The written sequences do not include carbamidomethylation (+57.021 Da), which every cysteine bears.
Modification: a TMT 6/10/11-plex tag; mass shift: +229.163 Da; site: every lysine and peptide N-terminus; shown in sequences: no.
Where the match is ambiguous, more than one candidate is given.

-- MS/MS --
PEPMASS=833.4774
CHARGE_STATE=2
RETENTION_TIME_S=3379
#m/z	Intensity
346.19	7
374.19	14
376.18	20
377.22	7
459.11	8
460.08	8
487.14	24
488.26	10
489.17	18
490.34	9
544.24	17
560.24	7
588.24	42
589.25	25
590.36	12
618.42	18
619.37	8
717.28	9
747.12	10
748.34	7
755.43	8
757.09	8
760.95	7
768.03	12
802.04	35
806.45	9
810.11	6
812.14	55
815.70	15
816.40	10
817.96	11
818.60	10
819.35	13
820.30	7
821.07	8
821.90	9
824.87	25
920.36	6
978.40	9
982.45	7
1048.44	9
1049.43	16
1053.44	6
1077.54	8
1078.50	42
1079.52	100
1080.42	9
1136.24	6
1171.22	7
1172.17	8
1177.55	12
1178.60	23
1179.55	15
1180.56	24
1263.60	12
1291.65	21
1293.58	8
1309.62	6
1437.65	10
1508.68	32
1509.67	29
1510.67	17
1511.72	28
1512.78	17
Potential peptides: {"GSLTPYAEELK": 0.99}
Molecular formula: C70[13C]8H126N14[15N]2O23 | Calculated mass: 1664.9391 Da | Explained intensity: 26% | Measured neutral mass: 1664.940 Da | Stretches of unproven order: G1-S2, P5-E8
Annotation: [(346.19, "a(2)"), (374.19, "b(2)"), (376.18, "y(1)"), (377.22, "y(1) isotope"), (459.11, "a(3)"), (487.14, "b(3)"), (488.26, "b(3) isotope"), (489.17, "y(2)"), (560.24, "a(4)"), (588.24, "b(4)"), (618.42, "y(3)"), (619.37, "y(3) isotope"), (1048.44, "b(8)"), (1078.50, "y(7)"), (1177.55, "b(9)"), (1179.55, "y(8)")]

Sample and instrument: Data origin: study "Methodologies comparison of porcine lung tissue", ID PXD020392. The sample was prepared from Sus scrofa domesticus. The study compares lung proteomes of control pigs and pigs that breathed hydrogen sulfide, using this as a test case for MS2, SPS-MS3 and real-time-search MS3 acquisition of TMT-labelled peptides. All conditions are pooled in one TMT 11-plex, so each run holds a mix of control and H2S samples and differs only in acquisition method. Experimental condition: material: lung tissue; tmt mix: control and hydrogen sulfide inhalation lung samples; fraction: fraction 4. Digestion protease: trypsin. Note that the data were acquired on Orbitrap Fusion Lumos with CID fragmentation. Fragment m/z values are accurate only to about 0.5.